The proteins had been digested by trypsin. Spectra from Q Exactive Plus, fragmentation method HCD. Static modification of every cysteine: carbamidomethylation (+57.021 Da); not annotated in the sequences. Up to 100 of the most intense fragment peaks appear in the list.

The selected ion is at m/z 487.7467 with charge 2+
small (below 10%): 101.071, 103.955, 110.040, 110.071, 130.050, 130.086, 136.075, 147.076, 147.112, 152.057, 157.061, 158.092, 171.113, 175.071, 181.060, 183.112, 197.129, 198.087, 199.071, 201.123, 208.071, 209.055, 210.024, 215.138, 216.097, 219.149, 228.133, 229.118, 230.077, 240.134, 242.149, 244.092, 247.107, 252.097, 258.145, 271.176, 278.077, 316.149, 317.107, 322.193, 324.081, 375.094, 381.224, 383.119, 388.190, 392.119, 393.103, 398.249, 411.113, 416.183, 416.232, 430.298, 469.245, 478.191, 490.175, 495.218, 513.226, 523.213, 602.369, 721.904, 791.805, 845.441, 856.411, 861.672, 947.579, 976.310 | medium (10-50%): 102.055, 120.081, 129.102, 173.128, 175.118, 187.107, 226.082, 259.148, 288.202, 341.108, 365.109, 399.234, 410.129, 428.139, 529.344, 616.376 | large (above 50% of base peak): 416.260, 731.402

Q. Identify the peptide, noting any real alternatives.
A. ENDSIQIR (0.99)

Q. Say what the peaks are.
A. immonium Q at 101.071; a1 at 102.055; y1-NH3 at 158.092; int. SI-CO at 173.128; y1 at 175.118; int. SI-H2O at 183.112; int. SI at 201.123; a2 at 216.097; b2-H2O at 226.082; int. ND at 230.077; int. IQ at 242.149; b2 at 244.092; y2-NH3 at 271.176; y2 at 288.202; int. DSI at 316.149; int. NDS at 317.107; b3-H2O at 341.108; y3-H2O at 398.249; y3-NH3 at 399.234; y3 at 416.260; b4-H2O at 428.139; y4 at 529.344; y5 at 616.376; y6 at 731.402; y7 at 845.441

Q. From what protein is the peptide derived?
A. Rho-associated protein kinase 2 (ROCK2, M3TYT0), residues 430 to 437 (not unique: other genes encoding it, 5).

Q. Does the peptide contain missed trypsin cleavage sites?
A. No, none.

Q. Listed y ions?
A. y1, y2, y3, y4, y5, y6 and y7.

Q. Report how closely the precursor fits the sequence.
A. Against the calculated m/z of 487.7487, the error is -4.1 ppm.